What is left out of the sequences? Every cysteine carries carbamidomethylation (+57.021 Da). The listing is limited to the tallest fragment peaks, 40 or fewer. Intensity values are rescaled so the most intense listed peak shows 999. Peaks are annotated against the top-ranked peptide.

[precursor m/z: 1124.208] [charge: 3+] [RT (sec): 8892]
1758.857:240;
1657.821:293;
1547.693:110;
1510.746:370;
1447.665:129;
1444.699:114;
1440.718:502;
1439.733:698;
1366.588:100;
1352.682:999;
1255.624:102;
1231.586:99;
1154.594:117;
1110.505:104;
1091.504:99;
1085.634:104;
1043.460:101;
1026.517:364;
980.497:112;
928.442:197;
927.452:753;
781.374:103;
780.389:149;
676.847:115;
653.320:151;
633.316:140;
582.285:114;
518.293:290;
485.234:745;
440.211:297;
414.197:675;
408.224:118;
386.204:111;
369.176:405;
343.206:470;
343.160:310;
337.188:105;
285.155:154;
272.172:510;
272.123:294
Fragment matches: 518.293: y5, 633.316: y6, 780.389: y7, 927.452: y8, 1026.517: y9, 1154.594: y10, 1255.624: y11, 1352.682: y12, 676.847: y12^2, 1439.733: y13, 1510.746: y14, 1657.821: y15, 1758.857: y16, 272.123: b3, 343.160: b4, 414.197: b5, 485.234: b6, 582.285: b7, 653.320: b8, 1231.586: b15, 1447.665: b17-18, 386.204: a5, 285.155: int. ANV, 337.188: int. APAP, 408.224: int. PAPAA
Leading candidate: AEAAAAPAPAAGPGQM[+15.9949]SFTFASPTQVFFDSANVK
Posterior probability: 99%
Next best: -
PTMs: oxidation on M16 | Molecular formula: C151H224N38O48S | Matched intensity: 70% | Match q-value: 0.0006 | From protein: ATP synthase F(1) complex subunit delta, mitochondrial (Atp5f1d, Q9D3D9) | Species: Mus musculus | Neutral mass: 3369.602 Da | Order not fixed by the main ion series: A1-A3, P9-Q15, M16-F18, S30-K34

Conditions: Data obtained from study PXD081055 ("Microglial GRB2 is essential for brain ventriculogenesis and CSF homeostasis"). Sample from Mus musculus. Conditions of this sample: material: whole brain; genotype: wild type (Grb2 fl/fl control). For digestion, trypsin was used. Acquired on Q Exactive Plus with HCD.